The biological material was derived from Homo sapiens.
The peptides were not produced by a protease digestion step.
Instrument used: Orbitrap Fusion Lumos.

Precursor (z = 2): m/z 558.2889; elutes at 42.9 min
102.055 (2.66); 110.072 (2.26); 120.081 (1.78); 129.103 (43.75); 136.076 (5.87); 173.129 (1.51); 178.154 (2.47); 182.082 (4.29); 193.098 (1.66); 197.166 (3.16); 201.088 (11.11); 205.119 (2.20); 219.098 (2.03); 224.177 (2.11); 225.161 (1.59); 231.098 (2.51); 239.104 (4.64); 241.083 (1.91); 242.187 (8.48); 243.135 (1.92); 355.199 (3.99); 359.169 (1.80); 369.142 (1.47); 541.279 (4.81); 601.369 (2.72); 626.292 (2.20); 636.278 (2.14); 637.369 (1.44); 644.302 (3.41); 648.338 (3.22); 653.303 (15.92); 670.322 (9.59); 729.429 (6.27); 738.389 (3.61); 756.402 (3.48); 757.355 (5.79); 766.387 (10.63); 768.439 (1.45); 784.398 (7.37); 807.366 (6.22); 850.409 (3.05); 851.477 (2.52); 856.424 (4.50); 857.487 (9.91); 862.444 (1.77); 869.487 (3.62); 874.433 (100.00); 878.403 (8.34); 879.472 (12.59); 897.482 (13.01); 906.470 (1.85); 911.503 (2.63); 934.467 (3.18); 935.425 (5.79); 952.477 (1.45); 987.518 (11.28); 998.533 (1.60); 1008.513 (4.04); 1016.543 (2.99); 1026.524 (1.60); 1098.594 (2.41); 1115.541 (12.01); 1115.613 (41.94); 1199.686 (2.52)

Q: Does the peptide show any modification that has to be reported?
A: No reportable modification.

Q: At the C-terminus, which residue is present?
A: Alanine, A.

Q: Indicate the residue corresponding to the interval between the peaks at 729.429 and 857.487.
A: The spacing comes out at 128.058. That corresponds to glutamine (Q), residue mass 128.059.

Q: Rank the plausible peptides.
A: EEQQRLLEA
P(correct): 99%

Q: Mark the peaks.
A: 219.10 is y2+ +EA | 601.37 is y5+ +RLL | 729.43 is y6+ +Q | 857.49 is y7+ +Q | 784.40 is b6+ | 897.48 is b7+ +L | 1026.52 is b8+ +E | 201.09 is y2-H2O+ | 241.08 is b2-H2O+ | 369.14 is b3-H2O+ | 653.30 is b5-H2O+ | 766.39 is b6-H2O+ | 879.47 is b7-H2O+ | 1008.51 is b8-H2O+ | 102.06 is a1+ | 231.10 is a2+ | 756.40 is a6+ | 869.49 is a7+
Likely co-fragmented peptide: KLPEKWESV [z=2] - 205.12 is y2+ | 242.19 is b2+ | 648.34 is y5+ | 874.43 is y7+ | 911.50 is b7+ | 987.52 is y8+ | 998.53 is b8+